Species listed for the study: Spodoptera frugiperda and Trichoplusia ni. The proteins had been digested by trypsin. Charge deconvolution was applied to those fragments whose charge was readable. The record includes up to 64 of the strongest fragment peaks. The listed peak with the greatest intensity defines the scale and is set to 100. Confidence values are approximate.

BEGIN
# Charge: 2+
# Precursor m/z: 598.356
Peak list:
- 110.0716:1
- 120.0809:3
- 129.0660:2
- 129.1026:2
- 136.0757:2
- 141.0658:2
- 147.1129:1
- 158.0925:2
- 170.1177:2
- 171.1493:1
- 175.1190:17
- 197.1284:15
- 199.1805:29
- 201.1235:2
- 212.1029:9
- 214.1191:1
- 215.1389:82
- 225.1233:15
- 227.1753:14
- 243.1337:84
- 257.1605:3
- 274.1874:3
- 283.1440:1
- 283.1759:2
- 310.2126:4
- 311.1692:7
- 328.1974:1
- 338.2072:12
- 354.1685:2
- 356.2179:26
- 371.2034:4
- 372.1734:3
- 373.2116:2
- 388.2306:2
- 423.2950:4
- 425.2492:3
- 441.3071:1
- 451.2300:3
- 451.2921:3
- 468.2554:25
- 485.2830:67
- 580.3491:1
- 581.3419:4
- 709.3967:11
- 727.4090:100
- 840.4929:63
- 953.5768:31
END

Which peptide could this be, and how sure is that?
1. ELLIEIPNVR	99%

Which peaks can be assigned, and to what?
158.09 y(1)-NH3; 175.12 y(1); 199.18 int. LL-CO; 212.10 int. PN; 214.12 int. NV; 215.14 a(2); 225.12 b(2)-H2O; 227.18 int. LL; 243.13 b(2); 257.16 y(2)-NH3; 274.19 y(2); 311.17 int. PNV; 338.21 b(3)-H2O; 356.22 b(3); 371.20 y(3)-NH3; 388.23 y(3); 451.29 b(4)-H2O; 468.26 y(4)-NH3; 485.28 y(4); 581.34 y(5)-NH3; 709.40 y(6)-H2O; 727.41 y(6); 840.49 y(7); 953.58 y(8)

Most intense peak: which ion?
m/z 727.4090, ion y(6), the last 6 residues (EIPNVR), charge 1+.

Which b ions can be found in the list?
b2 and b3.

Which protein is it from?
Ribosome biogenesis protein SPATA5 (LOC118281689, A0A9R0DKE1, Spodoptera frugiperda), residues 472 to 481; it is shared, with other genes numbering 2.